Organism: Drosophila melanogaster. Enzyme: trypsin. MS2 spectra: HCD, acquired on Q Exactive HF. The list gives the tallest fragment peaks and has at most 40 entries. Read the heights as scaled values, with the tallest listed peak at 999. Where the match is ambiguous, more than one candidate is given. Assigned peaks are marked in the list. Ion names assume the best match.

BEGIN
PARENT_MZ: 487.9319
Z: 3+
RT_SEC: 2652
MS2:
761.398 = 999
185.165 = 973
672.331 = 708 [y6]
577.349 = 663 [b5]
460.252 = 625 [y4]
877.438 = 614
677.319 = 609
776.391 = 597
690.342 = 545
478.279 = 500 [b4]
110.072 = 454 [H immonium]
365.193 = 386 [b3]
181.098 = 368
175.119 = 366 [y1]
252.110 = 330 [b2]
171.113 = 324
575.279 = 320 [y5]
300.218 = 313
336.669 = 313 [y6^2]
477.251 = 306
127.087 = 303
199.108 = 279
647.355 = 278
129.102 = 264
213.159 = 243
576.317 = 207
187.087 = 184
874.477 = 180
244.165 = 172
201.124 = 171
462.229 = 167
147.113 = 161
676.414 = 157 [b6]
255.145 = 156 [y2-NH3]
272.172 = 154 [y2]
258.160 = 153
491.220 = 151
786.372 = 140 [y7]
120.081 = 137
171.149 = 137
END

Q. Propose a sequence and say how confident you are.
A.
  HNLIVVNPDTSPR (0.99)
Likely co-fragmented peptide: VLNAVC(+57.02)GLK (2+), giving 147.113 -> y1, 213.159 -> b2, 477.251 -> y4, 576.317 -> y5, 647.355 -> y6, 761.398 -> y7, 874.477 -> y8